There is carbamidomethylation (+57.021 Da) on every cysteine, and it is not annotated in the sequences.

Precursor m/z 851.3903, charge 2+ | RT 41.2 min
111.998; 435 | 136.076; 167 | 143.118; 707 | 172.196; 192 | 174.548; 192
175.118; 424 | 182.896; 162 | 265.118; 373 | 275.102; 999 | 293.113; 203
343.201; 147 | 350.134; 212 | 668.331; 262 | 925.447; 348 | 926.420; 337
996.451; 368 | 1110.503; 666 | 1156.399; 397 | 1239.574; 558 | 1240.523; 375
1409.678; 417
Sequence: EYGIENAEQTSFASR, almost certain
Formula: C72H108N20O28 | Explained intensity: 58% | Bond coverage: 7 of 14 | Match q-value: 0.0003 | Order taken from the database: E1-Y2, N6-A7, E8-Q9, T10-S14
Annotated peaks:
275.102 → b2-H2O
1110.503 → y10
1239.574 → y11
175.118 → y1
1409.678 → y13
265.118 → a2
925.447 → y8
668.331 → y6
350.134 → b3
293.113 → b2
136.076 → imm Y

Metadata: Sample conditions: organism: Treponema pedis; material: cell pellet. Peptides were generated by digestion with trypsin. Tandem mass spectra were obtained on Q Exactive.